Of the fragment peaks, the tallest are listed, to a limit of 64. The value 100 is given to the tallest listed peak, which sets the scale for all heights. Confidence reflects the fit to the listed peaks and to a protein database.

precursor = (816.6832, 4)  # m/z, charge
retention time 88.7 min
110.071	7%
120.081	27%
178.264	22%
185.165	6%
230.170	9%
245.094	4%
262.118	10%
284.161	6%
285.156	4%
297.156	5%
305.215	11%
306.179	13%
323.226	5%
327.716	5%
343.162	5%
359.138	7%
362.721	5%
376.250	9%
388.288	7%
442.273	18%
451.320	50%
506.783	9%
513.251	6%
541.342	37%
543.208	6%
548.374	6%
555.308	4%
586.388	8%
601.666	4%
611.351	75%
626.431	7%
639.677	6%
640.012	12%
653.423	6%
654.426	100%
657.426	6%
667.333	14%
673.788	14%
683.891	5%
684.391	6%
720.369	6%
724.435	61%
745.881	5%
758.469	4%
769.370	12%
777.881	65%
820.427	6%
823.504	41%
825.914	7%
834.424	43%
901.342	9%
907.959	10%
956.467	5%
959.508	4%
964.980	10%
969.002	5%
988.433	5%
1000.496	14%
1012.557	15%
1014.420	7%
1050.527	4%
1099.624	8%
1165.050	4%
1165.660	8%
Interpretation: [TMTpro]-HVIPM[Oxidation]NPNTDDLFNAVGDGIVLC[Carbamidomethyl]K[TMTpro]
Estimated confidence: confident
Other contenders: none
Modified residues: a TMTpro tag on the N-terminus, oxidation on M5, carbamidomethylation on C23 and a TMTpro tag on K24; Formula: C131[13C]14H233N33[15N]4O43S2; Matched intensity: 76%; Cleavages seen: 16 of 23; From protein: Plastin-2 (Lcp1, Q61233); Species: Mus musculus
Annotated peaks: 110.071 imm. H, 120.081 imm. F, 245.094 internal PM[Oxidation], 262.118 internal FN, 285.156 internal NAV, 305.215 intact tag, 306.179 y(2)++, 327.716 b(3)++, 343.162 internal AVGD, 359.138 internal PM[Oxidation]N, 362.721 y(3)++, 442.273 b(1), 451.320 y(1), 506.783 b(6)++, 541.342 b(2), 543.208 internal PNTDD, 555.308 b(7)++, 611.351 y(2), 626.431 a(3), 654.426 b(3), 720.369 b(10)++, 724.435 y(3), 769.370 b(11)-NH3++, 777.881 b(11)++, 823.504 y(4), 825.914 b(12)-NH3++, 834.424 b(12)++, 907.959 b(13)++, 956.467 b(14)-NH3++, 964.980 b(14)++, 1000.496 b(15)++, 1012.557 b(6), 1165.660 y(8)

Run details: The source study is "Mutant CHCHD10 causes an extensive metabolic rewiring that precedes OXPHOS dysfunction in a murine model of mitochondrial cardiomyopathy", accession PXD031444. Sample: Mus musculus. Proteolytic enzyme: trypsin. Instrument: Orbitrap Fusion Lumos (fragmentation by HCD).